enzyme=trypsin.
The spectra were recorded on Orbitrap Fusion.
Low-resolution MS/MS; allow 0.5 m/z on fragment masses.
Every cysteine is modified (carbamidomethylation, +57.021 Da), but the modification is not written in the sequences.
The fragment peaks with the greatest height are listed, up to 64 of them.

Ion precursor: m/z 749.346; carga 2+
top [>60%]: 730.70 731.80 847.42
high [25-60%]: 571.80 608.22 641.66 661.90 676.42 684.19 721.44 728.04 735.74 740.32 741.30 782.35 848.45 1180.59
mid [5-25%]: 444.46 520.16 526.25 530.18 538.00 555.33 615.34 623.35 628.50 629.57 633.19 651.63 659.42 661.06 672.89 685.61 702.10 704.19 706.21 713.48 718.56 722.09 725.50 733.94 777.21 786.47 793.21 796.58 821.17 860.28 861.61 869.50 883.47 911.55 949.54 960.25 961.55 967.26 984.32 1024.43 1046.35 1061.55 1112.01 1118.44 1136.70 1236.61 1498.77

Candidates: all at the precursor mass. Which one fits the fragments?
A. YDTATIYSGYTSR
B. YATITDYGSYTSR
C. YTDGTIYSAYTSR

YTDGTIYSAYTSR, option C. b and y ions matched to peaks: 3 for A, 2 for B and 9 for C.

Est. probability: 99%
Peak assignments: 520.16: b5-H2O; 526.25: y4; 538.00: b5; 633.19: b6-H2O; 684.19: y6; 740.32: p-H2O^2; 847.42: y7; 883.47: b8-H2O; 1061.55: y9; 1118.44: y10; 1236.61: b11